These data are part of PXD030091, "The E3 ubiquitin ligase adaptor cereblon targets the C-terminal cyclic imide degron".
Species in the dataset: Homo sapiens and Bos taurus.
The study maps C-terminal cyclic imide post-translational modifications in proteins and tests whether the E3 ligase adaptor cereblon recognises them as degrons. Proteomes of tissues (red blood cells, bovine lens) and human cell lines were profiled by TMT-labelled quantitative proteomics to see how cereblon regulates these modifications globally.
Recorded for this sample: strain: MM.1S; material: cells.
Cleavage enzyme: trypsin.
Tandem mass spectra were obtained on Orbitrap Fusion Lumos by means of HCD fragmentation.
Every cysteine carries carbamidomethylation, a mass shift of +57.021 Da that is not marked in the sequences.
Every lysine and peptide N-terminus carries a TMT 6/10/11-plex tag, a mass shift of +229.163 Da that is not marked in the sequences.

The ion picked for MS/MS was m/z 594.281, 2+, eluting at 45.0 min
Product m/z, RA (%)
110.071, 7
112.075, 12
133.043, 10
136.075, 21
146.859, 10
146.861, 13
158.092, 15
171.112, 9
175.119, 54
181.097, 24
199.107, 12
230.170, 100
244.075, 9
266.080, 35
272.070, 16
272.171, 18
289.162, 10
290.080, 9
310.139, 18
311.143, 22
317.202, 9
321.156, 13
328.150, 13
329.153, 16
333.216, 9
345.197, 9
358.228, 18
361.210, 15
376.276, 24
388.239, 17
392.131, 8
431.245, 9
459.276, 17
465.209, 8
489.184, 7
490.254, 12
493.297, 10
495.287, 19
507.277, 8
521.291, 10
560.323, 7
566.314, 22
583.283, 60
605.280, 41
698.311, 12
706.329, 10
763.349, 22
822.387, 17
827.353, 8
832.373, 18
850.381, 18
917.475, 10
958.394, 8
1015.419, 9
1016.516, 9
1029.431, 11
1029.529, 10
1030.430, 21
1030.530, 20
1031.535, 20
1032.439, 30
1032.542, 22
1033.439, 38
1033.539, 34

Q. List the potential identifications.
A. MEDTGSYR
Posterior probability: 99%
Alternative assignments: none found

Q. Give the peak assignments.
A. 136.075 = Y immonium, 158.092 = y1-NH3, 175.119 = y1, 230.170 = whole tag, 321.156 = y2-NH3, 333.216 = a1, 361.210 = b1, 465.209 = y4-NH3, 490.254 = b2, 583.283 = y5, 605.280 = b3, 698.311 = y6, 706.329 = b4, 763.349 = b5, 822.387 = a6, 827.353 = y7, 832.373 = b6-H2O, 850.381 = b6

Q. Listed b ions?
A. b1, b2, b3, b4, b5 and b6.

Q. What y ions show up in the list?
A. y1, y5, y6 and y7.